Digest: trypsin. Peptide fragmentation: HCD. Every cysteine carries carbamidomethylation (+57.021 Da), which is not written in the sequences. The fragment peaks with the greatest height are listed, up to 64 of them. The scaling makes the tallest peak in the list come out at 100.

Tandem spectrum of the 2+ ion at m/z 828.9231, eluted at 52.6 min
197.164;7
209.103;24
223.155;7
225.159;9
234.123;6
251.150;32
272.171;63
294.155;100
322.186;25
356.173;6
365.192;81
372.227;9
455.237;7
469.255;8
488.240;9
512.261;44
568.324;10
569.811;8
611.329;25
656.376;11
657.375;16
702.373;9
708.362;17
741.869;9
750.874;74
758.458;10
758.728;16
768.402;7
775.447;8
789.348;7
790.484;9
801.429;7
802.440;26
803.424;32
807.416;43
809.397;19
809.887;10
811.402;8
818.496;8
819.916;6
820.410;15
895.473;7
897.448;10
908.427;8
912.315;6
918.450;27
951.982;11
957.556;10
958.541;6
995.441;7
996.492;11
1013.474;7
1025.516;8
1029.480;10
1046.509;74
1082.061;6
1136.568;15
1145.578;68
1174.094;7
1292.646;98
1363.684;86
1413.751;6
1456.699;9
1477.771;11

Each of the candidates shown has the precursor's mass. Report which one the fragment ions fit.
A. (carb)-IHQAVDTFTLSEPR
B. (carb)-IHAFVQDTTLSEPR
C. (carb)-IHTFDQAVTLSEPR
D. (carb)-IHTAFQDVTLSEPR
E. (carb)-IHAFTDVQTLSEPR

Answer: B

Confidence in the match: 0.99
Peaks accounted for: 209.10 (internal HA) | 272.17 (y2) | 294.16 (b2) | 356.17 (internal HAF) | 365.19 (b3) | 455.24 (internal HAFV) | 488.24 (y4) | 512.26 (b4) | 611.33 (b5) | 702.37 (y6) | 741.87 (b13^2) | 750.87 (y13^2) | 803.42 (y7) | 819.92 (p-H2O^2) | 820.41 (p-NH3^2) | 918.45 (y8) | 1029.48 (y9-NH3) | 1046.51 (y9) | 1145.58 (y10) | 1292.65 (y11) | 1363.68 (y12)